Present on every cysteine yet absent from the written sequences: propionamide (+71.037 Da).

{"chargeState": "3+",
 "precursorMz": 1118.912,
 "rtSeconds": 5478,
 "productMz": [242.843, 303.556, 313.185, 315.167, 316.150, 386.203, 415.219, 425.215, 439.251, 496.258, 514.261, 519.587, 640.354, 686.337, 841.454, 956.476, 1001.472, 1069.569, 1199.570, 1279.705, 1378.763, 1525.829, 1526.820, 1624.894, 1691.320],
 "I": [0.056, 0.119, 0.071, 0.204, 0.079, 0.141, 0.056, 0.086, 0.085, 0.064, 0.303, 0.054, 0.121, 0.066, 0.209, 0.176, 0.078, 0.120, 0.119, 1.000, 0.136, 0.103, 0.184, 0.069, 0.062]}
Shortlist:
#1 SNLAQPQMMVVTDVSEVFVPLLDGFLVSYR	90%
PTMs: none
Formula: C152H240N36O45S2
Calculated mass: 3353.7040 Da
Matched intensity: 90%
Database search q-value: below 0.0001
Protein: SEC24 homolog D, COPII coat complex component (SEC24D, A0AAA9TZY5)
Protein's organism: Bos taurus
Observed mass: 3353.714 Da
Labelled peaks:
313.19	int. LAQ
315.17	b3+
316.15	int. VTD
386.20	b4+
415.22	int. VVTD
425.22	y3+
439.25	int. PLLD
496.26	b5-H2O+
514.26	b5+
640.35	y11++
686.34	int. PQMMVV
841.45	y7+
956.48	y8+
1069.57	y9+
1199.57	b11+
1279.71	y11+
1378.76	y12+
1525.83	y13+
1526.82	y13+ isotope
1624.89	y14+

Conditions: The specimen is from Bos taurus. Conditions of this sample: strain: German Holstein; material: kidney cortex and medulla; medium: total mixed ration, 15% crude protein. Enzyme used for proteolysis: trypsin. What were the spectra measured on? Q Exactive HF.